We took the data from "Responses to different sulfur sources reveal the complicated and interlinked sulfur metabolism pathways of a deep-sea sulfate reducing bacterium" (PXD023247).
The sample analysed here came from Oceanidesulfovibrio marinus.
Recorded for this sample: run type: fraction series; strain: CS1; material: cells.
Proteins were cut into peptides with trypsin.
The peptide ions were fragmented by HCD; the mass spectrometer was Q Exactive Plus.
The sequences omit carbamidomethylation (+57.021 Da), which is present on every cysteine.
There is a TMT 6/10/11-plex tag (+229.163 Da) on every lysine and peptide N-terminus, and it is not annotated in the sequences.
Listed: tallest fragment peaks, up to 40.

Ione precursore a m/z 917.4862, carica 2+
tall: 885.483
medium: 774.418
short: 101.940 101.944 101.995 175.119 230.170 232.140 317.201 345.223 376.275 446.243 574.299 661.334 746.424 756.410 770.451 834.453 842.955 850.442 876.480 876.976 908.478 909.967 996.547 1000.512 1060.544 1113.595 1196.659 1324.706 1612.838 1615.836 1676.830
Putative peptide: SEQSIPELM[Oxidation]QTIGR, firm, 99%
Modified residues: oxidation on M9; Chemical formula: C74[13C]4H133N20[15N]O27S; Calculated monoisotopic mass: 1832.9505 Da; Precursor error: +4.0 ppm; Explained intensity: 88%; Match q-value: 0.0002; Protein match: Gamma-glutamyl phosphate reductase (proA, A0ABX6NCR7); Precursor neutral mass: 1832.958 Da; Order not fixed by the main ion series: P6-E7, M9-T11
Peak labels:
175.119 y_1
230.170 tag ion
232.140 y_2
317.201 b_1
345.223 y_3
446.243 b_2
574.299 b_3
661.334 b_4
746.424 a_5
756.410 b_5-18
770.451 y_7-64
774.418 b_5
834.453 y_7
885.483 precursor-64^2
908.478 precursor-18^2
996.547 y_9-64
1000.512 b_7
1060.544 y_9
1113.595 b_8
1196.659 y_11-64